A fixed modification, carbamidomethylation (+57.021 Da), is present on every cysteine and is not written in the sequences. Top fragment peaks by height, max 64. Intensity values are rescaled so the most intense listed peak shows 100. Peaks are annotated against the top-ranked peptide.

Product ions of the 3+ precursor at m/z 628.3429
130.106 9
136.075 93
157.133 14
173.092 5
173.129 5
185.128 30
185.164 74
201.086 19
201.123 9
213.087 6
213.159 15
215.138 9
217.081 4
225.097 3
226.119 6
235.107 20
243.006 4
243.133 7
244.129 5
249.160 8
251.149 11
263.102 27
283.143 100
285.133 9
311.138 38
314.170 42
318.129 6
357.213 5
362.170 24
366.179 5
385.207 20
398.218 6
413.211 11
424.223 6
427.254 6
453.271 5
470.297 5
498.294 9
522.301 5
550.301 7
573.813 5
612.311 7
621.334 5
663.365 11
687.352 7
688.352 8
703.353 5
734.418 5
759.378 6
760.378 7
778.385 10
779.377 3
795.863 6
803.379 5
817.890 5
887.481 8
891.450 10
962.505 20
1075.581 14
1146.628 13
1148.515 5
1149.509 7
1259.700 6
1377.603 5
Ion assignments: {"y4": 413.211, "y6 +HL": 663.365, "y7 +D": 778.385, "y9 +AL": 962.505, "y10 +L": 1075.581, "y11 +A": 1146.628, "y11 2+": 573.813, "y12 +L": 1259.700, "b2 +FY": 311.138, "b3 +L": 424.223, "y7-H2O": 760.378, "a2": 283.143, "int(LAE)": 314.170, "int(LDH)": 366.179, "int(AELA)": 385.207, "int(LAEL)": 427.254, "imm Y": 136.075}
ID: FYLAELALALDHLHSLG
Conf.: very strong, 99%
Alternatives: none in contention
Precursor mass error: +4.2 ppm | Matched intensity: 46% | Bonds covered: 9 of 16

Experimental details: The sample comes from Homo sapiens. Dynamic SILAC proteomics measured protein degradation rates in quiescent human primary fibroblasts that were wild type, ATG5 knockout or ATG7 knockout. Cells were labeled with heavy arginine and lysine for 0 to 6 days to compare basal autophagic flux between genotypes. Experimental condition: strain: HCA2-hTert; material: primary fibroblasts; genotype: ATG7 knockout; treatment: heavy SILAC labeling (13C6 Arg, 13C6 Lys); time: 2 days of labeling; medium: SILAC MEM with 15% dialyzed FBS; setting: confluent quiescent culture. The method of fragmentation was HCD.